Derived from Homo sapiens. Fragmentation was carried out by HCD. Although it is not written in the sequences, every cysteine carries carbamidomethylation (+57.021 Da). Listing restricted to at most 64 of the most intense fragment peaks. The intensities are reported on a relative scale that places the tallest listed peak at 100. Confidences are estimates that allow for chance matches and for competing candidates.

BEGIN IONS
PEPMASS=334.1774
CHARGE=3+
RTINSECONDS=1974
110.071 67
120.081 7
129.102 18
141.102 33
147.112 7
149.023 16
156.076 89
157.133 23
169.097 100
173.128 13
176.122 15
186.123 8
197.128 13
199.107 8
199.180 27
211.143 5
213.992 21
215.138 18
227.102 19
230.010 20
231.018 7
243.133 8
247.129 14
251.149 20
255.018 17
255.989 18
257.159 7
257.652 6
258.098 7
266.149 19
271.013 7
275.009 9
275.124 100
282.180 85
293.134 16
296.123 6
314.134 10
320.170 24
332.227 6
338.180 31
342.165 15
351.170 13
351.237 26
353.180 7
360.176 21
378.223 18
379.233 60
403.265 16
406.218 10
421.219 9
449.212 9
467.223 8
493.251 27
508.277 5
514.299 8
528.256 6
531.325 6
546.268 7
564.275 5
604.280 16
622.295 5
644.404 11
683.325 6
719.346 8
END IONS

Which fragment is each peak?
y1 +H (156.076), y2 +H (293.134), y3 +L (406.218), y4 +S (493.251), y4(2+) (247.129), y5 +E (622.295), y6 +P (719.346), y6(2+) (360.176), b2 +PA (169.097), b3 +L (282.180), b4 +P (379.233), b5 +E (508.277), y2-H2O (275.124), y5-H2O (604.280), y6-H2O(2+) (351.170), a2 (141.102), a4 (351.237), int(PE-CO) (199.107), int(LP) (211.143), int(PE) (227.102), int(LH) (251.149), int(PES-H2O) (296.123), int(PES) (314.134), int(SLH-H2O) (320.170), int(SLH) (338.180), int(ESLH) (467.223), int(PESLH) (564.275), imm(H) (110.071)

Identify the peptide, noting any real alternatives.
- PALPESLHH, probability 0.99

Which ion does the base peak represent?
The peak at m/z 169.097 belongs to b2, i.e. the first 2 residues (PA), charge 1+.

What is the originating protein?
Sulfhydryl oxidase 2 (QSOX2, Q6ZRP7), residues 619 to 627.

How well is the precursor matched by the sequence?
Error -3.4 ppm vs. calculated m/z 334.1785.